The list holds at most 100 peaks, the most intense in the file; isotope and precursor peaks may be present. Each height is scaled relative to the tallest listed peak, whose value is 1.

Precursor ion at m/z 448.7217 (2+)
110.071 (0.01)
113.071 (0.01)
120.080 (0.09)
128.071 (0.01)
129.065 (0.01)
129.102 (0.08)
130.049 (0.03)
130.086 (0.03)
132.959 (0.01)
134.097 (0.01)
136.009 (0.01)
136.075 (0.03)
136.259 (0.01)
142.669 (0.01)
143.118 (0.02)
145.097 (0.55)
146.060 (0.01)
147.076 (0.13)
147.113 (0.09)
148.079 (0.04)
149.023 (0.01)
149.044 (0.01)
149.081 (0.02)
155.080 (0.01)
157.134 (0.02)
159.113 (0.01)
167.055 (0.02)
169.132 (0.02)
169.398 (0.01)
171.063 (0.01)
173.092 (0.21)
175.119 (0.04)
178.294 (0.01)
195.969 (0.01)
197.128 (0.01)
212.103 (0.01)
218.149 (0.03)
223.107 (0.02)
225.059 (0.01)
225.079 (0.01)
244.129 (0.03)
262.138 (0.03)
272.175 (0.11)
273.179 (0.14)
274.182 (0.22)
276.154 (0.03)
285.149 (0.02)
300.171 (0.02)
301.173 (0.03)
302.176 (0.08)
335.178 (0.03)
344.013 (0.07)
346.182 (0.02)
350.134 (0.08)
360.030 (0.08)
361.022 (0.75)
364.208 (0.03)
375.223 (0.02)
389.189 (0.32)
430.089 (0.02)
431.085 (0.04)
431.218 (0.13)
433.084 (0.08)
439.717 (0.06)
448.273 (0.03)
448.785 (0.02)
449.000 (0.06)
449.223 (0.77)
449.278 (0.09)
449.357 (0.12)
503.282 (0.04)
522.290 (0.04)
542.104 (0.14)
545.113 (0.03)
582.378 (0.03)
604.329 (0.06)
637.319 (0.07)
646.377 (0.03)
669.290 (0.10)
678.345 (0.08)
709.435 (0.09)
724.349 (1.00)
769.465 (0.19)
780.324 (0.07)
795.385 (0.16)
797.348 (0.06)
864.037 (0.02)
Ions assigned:
147.11  y1
262.14  y2
375.22  y3
522.29  y4
637.32  y5
724.35  y6
795.39  y7
173.09  b2
129.10  y1-H2O
130.09  y1-NH3
244.13  y2-H2O
389.19  y7-H2O 2+
155.08  b2-H2O
145.10  a2
439.72  parent-H2O 2+
350.13  SDF internal
120.08  F immonium
Proposed sequence: TASDFIS[Formyl]K
Est. probability: 90%
Modified residues: formylation on S7; Chemical formula: C39H61N9O15; Calculated monoisotopic mass: 895.4287 Da; Backbone bonds with an ion: 7 of 7; Neutral mass: 895.429 Da; Order not fixed by the main ion series: none

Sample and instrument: The origin of the sample is Mus musculus. The proteins had been digested by trypsin. Mass spectrometer: Orbitrap Fusion Lumos. Fragment peaks have been charge-reduced to 1+ wherever their charge could be determined.